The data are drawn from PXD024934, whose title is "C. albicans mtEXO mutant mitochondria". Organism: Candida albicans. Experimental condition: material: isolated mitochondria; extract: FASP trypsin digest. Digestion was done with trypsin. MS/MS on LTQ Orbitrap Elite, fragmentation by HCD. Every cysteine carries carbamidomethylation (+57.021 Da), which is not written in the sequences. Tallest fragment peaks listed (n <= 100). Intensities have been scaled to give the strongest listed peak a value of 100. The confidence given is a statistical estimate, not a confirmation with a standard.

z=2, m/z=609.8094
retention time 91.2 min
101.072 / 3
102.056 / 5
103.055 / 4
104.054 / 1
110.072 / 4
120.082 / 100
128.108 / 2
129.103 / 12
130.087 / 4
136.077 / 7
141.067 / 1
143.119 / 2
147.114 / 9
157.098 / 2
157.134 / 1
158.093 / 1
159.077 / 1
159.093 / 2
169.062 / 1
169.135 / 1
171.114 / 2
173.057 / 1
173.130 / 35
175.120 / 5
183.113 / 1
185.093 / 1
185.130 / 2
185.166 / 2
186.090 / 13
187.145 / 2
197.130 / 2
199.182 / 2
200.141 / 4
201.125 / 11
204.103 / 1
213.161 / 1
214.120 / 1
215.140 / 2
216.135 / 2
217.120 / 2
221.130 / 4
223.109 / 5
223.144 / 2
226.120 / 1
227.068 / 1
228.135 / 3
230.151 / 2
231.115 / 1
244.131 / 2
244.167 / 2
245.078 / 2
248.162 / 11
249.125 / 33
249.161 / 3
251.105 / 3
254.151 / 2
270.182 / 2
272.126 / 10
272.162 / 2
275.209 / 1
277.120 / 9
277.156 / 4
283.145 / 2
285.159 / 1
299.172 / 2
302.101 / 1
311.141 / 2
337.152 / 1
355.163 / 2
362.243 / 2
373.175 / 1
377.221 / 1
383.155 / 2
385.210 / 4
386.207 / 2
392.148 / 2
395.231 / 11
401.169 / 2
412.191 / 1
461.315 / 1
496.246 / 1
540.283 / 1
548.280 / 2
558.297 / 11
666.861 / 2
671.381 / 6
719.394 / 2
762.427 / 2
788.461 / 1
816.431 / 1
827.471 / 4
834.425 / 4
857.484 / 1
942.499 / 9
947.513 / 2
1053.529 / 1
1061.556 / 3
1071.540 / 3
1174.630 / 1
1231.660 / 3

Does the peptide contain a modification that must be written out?
Nope.

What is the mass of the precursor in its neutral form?
It comes to 1217.604 Da, via (m/z − 1.00728) × 2.

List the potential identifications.
  FEDGVIYFTK (0.99)

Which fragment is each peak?
imm(E) = 102.056, imm(F) = 120.082, y1-H2O = 129.103, y1-NH3 = 130.087, imm(Y) = 136.077, y1 = 147.114, GV internal = 157.098, DG internal = 173.057, VI-CO internal = 185.166, VI internal = 213.161, ED-H2O internal = 227.068, y2-H2O = 230.151, ED internal = 245.078, y2 = 248.162, a2 = 249.125, IY-CO internal = 249.161, GVI internal = 270.182, DGV internal = 272.126, b2 = 277.120, IY internal = 277.156, YF-CO internal = 283.145, EDG internal = 302.101, YF internal = 311.141, y3-H2O = 377.221, DGVI internal = 385.210, b3 = 392.148, y3 = 395.231, EDGV internal = 401.169, YFT internal = 412.191, y4-H2O = 540.283, y4 = 558.297, y5 = 671.381, y7 = 827.471, y8 = 942.499, y9-H2O = 1053.529, y9 = 1071.540

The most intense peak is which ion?
m/z 120.082 = imm(F); the immonium ion of phenylalanine.